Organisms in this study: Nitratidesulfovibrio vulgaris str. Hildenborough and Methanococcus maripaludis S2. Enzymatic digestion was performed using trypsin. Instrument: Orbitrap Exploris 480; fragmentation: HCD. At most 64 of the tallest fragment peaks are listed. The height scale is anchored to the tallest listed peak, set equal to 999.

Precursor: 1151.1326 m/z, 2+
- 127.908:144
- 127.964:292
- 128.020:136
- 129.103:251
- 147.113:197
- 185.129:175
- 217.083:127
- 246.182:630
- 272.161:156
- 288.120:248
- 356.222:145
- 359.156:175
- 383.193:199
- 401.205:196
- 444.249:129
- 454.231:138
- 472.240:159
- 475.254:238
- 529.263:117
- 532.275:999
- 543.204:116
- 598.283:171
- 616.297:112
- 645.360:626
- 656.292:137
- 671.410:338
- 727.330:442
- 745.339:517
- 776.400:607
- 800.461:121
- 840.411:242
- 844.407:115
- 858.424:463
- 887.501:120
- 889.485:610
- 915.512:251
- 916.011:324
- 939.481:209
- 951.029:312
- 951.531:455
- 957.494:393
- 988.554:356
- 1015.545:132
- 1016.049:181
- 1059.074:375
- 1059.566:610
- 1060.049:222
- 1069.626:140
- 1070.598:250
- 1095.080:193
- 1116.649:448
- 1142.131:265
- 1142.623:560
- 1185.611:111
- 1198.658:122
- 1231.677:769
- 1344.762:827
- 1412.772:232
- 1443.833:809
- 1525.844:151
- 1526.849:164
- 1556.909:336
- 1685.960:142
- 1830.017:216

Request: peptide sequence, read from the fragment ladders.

In neutral form, the 2+ precursor at m/z 1151.1326 has a mass of 2300.251 Da.

y-ion series, C-terminus onward, starting at 19.018 (water plus a proton):
y1 147.113: +128.095 = K
y2 246.182: +99.069 = V
y ion 475.254: +229.072 = a gap that could be D + N
y ion 532.275: +57.021 = G
y ion 645.360: +113.085 = L/I
y ion 776.400: +131.040 = M
y ion 889.485: +113.085 = L/I
y ion 988.554: +99.069 = V
y ion 1116.649: +128.095 = K
y ion 1231.677: +115.028 = D
y ion 1344.762: +113.085 = L/I
y ion 1443.833: +99.071 = V
y ion 1556.909: +113.076 = L/I
y ion 1685.960: +129.051 = E
y ion 1830.017: +144.057 = a gap that could be G + S
The last y ion falls 471.24 short of MH+, which corresponds to residues left unassigned

b fragments, read from the N-terminus, starting with one proton (1.007):
b2 185.129: +184.122 = a gap that could be A + L/I
b3 272.161: +87.032 = S
b4 401.205: +129.044 = E
b5 472.240: +71.035 = A
b6 529.263: +57.023 = G
b7 616.297: +87.034 = S
b8 745.339: +129.042 = E
b9 858.424: +113.085 = L/I
b10 957.494: +99.070 = V
b12 1185.611: +228.117 = a gap that could be D + L/I, or E + V
b14 1412.772: +227.161 = a gap that could be K + V
b15 1525.844: +113.072 = L/I

Result: {184.122}SEAGSELVLDKVLMLG{229.072}VK, incomplete where a mass is shown. Mass does not tell L from I, so L stands for either.

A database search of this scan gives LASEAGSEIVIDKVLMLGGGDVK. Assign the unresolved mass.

184.122: LA, 184.121 by calculation
229.072: GGD, 229.070 by calculation
Whole peptide: calculated 2300.230 Da, measured 2300.251.

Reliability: 0.99
Fragment annotation: 129.103 y(1)-H2O, 147.113 y(1), 185.129 b(2), 217.083 int SE, 246.182 y(2), 272.161 b(3), 288.120 int ASE, 359.156 int ASEA, 383.193 b(4)-H2O, 401.205 b(4), 444.249 a(5), 454.231 b(5)-H2O, 472.240 b(5), 475.254 y(5), 529.263 b(6), 532.275 y(6), 598.283 b(7)-H2O, 616.297 b(7), 645.360 y(7), 727.330 b(8)-H2O, 745.339 b(8), 776.400 y(8), 840.411 b(9)-H2O, 858.424 b(9), 889.485 y(9), 915.512 y(18)++, 916.011 y(18)++ isotope, 939.481 b(10)-H2O, 951.029 y(19)++, 951.531 y(19)++ isotope, 957.494 b(10), 988.554 y(10), 1015.545 y(20)++, 1016.049 y(20)++ isotope, 1059.074 y(21)++, 1059.566 y(21)++ isotope, 1116.649 y(11), 1142.131 p-H2O++, 1142.623 p-NH3++, 1185.611 b(12), 1231.677 y(12), 1344.762 y(13), 1412.772 b(14), 1443.833 y(14), 1525.844 b(15), 1526.849 b(15) isotope, 1556.909 y(15), 1685.960 y(16), 1830.017 y(18)